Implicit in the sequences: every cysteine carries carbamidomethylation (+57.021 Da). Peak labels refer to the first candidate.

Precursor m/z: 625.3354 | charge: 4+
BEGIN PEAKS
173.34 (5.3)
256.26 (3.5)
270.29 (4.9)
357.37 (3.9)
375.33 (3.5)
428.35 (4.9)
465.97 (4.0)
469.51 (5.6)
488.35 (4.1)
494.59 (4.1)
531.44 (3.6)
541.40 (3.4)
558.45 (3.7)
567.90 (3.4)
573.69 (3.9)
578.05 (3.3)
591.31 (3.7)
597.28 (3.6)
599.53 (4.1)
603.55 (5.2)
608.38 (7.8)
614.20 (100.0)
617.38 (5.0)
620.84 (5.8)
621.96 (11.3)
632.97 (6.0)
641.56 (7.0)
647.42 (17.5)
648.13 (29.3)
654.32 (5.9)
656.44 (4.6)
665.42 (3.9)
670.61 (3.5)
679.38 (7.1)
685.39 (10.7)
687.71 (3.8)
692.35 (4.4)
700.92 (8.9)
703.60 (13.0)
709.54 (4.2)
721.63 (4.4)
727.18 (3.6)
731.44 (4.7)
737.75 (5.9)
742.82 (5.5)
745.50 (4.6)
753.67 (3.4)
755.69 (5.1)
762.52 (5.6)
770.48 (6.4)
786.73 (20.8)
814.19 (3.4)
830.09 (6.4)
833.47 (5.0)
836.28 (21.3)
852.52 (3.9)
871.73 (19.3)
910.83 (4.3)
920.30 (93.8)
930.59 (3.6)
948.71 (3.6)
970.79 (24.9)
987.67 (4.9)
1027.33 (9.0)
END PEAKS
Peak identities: 762.52 = y7; 930.59 = y9 +PA; 987.67 = y10 +G; 786.73 = y15^2; 836.28 = y16^2 +V; 871.73 = y17^2 +A; 920.30 = y18^2 +P; 970.79 = y19^2 +T; 647.42 = y19^3; 1027.33 = y20^2 +L; 685.39 = y20^3
Potential peptides:
  ATDSALTPAVSIREVGPAGATKTER	almost certain, 99%
Modified residues: none
Formula: C105H180N32O38
Calculated mass: 2497.3136 Da
Error: -0.5 ppm
Bonds covered: 9 of 24
From protein: Phosphorylase b kinase regulatory subunit (PHKA1, A0ABM5EWK5)
Species: Pogona vitticeps
Neutral mass: 2497.312 Da
Residues whose order the peaks leave open: A1-A5, S11-V15, P17-A18, G19-R25

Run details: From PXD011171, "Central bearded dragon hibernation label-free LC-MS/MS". The sample was sourced from Pogona vitticeps. The digestion used trypsin. The instrument used was Orbitrap Fusion Lumos. Fragment m/z values are accurate only to about 0.5.